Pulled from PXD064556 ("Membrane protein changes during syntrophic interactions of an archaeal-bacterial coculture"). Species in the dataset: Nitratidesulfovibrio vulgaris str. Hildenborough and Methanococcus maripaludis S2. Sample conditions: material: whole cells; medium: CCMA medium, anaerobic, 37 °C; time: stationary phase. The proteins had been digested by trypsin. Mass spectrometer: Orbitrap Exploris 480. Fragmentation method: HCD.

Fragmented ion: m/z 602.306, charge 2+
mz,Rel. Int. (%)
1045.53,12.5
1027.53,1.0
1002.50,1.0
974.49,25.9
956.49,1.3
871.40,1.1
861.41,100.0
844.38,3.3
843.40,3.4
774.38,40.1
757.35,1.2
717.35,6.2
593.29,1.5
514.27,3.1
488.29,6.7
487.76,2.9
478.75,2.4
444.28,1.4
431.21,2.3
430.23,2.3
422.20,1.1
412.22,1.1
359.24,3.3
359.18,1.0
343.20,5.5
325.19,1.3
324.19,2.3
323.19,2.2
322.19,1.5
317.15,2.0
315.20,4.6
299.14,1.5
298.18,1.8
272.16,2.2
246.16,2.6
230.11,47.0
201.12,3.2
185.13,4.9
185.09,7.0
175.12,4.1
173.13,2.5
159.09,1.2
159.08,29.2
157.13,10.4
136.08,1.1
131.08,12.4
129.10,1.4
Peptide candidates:
* SAALSGNDELAR, near certain, 99%
Modified residues: none
Theoretical neutral mass: 1202.5891 Da
Matched intensity: 93%
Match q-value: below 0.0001
Precursor neutral mass: 1202.597 Da
Order not shown by the fragments: S1-A2, N7-D8
Annotation: 175.12 (y1); 246.16 (y2); 359.24 (y3); 488.29 (y4); 717.35 (y6); 359.18 (y6++); 774.38 (y7); 861.41 (y8); 431.21 (y8++); 974.49 (y9); 487.76 (y9++); 1045.53 (y10); 159.08 (b2); 230.11 (b3); 343.20 (b4); 430.23 (b5); 757.35 (y7-NH3); 843.40 (y8-H2O); 844.38 (y8-NH3); 956.49 (y9-H2O); 478.75 (y9-H2O++); 1027.53 (y10-H2O); 514.27 (y10-H2O++); 325.19 (b4-H2O); 412.22 (b5-H2O); 131.08 (a2); 315.20 (a4); 593.29 (precursor-H2O++); 157.13 (internal-AL-CO); 173.13 (internal-LS-CO); 185.13 (internal-AL); 201.12 (internal-LS); 272.16 (internal-ALS)